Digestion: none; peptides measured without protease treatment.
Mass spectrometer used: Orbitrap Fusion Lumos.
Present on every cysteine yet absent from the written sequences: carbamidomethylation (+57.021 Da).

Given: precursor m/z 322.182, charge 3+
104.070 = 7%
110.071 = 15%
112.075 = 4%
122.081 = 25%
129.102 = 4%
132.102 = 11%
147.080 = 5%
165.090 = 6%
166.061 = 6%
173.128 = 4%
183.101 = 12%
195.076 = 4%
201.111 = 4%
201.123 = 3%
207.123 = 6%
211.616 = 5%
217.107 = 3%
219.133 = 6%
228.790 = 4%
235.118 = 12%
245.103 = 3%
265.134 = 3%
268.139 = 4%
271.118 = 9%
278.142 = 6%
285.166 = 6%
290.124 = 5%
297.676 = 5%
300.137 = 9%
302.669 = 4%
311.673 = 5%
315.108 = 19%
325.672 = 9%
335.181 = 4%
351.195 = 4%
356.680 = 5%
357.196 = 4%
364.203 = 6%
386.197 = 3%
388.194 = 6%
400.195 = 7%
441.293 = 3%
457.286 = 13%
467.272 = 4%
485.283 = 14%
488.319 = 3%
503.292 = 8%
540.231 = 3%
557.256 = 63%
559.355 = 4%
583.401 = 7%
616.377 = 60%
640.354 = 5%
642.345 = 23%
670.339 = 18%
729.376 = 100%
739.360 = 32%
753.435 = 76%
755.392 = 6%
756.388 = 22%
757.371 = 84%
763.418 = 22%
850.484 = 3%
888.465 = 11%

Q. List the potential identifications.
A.
* NPHGARLSL 99%

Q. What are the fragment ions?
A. y1 at 132.10 | y2 at 219.13 | y4 at 488.32 | y5 at 559.36 | y6 at 616.38 | y7 at 753.44 | y8 at 850.48 | y2-18 at 201.12 | b2-17 at 195.08 | b7-17 at 729.38 | internal-GAR at 285.17 | immonium H at 110.07

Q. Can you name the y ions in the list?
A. y1, y2, y4, y5, y6, y7 and y8.

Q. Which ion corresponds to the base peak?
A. At m/z 729.376: b7-17, corresponding to the first 7 residues (NPHGARL), charge 1+ after loss of ammonia.